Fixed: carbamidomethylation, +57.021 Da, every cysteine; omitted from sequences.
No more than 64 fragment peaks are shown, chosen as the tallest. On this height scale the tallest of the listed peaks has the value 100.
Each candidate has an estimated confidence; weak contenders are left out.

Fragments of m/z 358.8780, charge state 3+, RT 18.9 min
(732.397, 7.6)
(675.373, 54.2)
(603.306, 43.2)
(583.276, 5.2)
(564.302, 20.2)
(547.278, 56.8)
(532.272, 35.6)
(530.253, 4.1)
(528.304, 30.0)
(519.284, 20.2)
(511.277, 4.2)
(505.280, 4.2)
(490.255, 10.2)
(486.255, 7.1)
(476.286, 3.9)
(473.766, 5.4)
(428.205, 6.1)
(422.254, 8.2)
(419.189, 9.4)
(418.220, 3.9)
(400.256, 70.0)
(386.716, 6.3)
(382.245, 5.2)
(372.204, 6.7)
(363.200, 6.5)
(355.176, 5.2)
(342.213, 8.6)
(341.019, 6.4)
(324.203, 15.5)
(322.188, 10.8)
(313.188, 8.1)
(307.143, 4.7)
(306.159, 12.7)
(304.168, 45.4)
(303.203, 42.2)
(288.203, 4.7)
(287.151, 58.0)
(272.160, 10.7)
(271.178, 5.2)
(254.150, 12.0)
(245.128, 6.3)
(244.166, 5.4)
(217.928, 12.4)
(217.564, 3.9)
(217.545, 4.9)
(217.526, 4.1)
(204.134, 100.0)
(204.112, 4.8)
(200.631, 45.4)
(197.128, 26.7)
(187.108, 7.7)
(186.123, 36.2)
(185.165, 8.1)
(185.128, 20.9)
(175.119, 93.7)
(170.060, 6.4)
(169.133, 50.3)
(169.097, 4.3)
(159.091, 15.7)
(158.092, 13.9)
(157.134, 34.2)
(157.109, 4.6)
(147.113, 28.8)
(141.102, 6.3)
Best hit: FRWGKPVGK
ID confidence: 99%
PTMs: none; Error: -1.2 ppm; Backbone bonds with an ion: 6 of 8; Source protein: Pro-opiomelanocortin (POMC, P01190); Position in protein: 138-146; Observed mass: 1073.612 Da; Residues whose order the peaks leave open: F1-W3
Annotation:
- y1, 147.113
- y2, 204.134
- y3, 303.203
- y4, 400.256
- y4(2+), 200.631
- b3, 490.255
- b4, 547.278
- b5, 675.373
- b6(2+), 386.716
- y2-H2O, 186.123
- y2-NH3, 187.108
- y4-H2O, 382.245
- b2-NH3, 287.151
- b4-NH3, 530.253
- a4, 519.284
- internal PV-CO, 169.133
- internal PV, 197.128
- internal PVG, 254.150
- internal WGK, 372.204
- internal RWGK, 528.304
- immonium W, 159.091

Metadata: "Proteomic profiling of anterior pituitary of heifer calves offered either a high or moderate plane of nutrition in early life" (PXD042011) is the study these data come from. The biological material was derived from Bos taurus. Recorded for this sample: material: anterior pituitary; treatment: high plane of nutrition; time: 21 weeks of age. The protease used was trypsin. Instrument used: Q Exactive HF. Fragmentation used: HCD.